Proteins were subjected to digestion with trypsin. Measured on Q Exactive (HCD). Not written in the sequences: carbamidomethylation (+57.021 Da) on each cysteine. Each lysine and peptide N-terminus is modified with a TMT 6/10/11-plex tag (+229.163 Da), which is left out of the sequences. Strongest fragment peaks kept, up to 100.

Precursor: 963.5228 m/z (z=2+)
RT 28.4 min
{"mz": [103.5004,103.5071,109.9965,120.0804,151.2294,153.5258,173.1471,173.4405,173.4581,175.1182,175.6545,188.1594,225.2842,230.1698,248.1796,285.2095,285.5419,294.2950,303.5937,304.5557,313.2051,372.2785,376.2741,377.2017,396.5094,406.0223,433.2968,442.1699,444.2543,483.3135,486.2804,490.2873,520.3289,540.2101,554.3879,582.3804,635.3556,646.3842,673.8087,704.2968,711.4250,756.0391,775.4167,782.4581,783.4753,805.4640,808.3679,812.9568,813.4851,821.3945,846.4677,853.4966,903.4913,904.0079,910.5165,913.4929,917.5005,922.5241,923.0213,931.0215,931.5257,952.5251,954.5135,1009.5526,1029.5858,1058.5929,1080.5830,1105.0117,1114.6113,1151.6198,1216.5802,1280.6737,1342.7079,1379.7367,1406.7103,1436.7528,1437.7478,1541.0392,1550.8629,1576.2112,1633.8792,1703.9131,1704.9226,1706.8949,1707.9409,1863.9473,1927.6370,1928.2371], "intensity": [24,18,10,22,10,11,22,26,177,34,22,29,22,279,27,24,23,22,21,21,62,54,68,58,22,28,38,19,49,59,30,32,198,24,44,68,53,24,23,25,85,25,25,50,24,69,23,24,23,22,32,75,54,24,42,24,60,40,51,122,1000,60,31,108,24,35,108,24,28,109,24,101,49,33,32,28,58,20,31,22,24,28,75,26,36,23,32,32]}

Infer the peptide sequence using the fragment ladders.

The precursor at m/z 963.5228, charge 2+, has a neutral mass of 1925.031 Da.

y ladder, read from the C-terminal end, beginning with water plus a proton (19.018):
y1 376.2741: +357.2563 = K(+229.16)
y2 433.2968: +57.0227 = G
y3 520.3289: +87.0321 = S
y4 635.3556: +115.0267 = D
y6 805.4640: +170.1084 = a gap consistent with A + V, or G + L/I
y7 952.5251: +147.0611 = F
y8 1009.5526: +57.0275 = G
y9 1080.5830: +71.0304 = A
y10 1151.6198: +71.0368 = A
y11 1280.6737: +129.0539 = E
y12 1379.7367: +99.0630 = V
y13 1436.7528: +57.0161 = G
The last y ion falls 489.29 short of MH+, which corresponds to a gap consistent with L/I + M(+15.99), or P + Y, after taking off the terminal +229.16

b ions read from the N-terminal end; the starting point is a proton (1.007):
b1 377.2017: +376.1944 = M(+15.99) with the terminal +229.16
b2 490.2873: +113.0856 = L/I
b ion 646.3842: +156.0969 = a gap consistent with R, or G + V
b ion 775.4167: +129.0325 = E
b ion 846.4677: +71.0510 = A
b ion 917.5005: +71.0328 = A
b ion 1406.7103: +489.2098 = an unread stretch
How far from the last b ion to MH+ minus water? 501.32 = an unread stretch

So far the sequence reads M[Oxidation]LGVEAAGF[170.1084 Da]DSGK, with masses in place of the unread parts. Read L as L or I.

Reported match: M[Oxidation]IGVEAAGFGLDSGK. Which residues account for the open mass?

GL weighs 170.106, for the gap of 170.1084.
Total: 1925.033 Da calculated, 1925.031 Da from the precursor.

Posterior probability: 99%
Peak identities: 120.0804 (immonium F), 230.1698 (whole tag), 376.2741 (y1), 377.2017 (b1), 433.2968 (y2), 483.3135 (b3-CH4SO), 490.2873 (b2), 520.3289 (y3), 582.3804 (b4-CH4SO), 635.3556 (y4), 646.3842 (b4), 711.4250 (b5-CH4SO), 775.4167 (b5), 782.4581 (b6-CH4SO), 805.4640 (y6), 846.4677 (b6), 853.4966 (b7-CH4SO), 910.5165 (b8-CH4SO), 917.5005 (b7), 931.5257 (parent-CH4SO²⁺), 952.5251 (y7), 954.5135 (parent-H2O²⁺), 1009.5526 (y8), 1080.5830 (y9), 1114.6113 (b10-CH4SO), 1151.6198 (y10), 1280.6737 (y11), 1379.7367 (y12), 1406.7103 (b12), 1436.7528 (y13)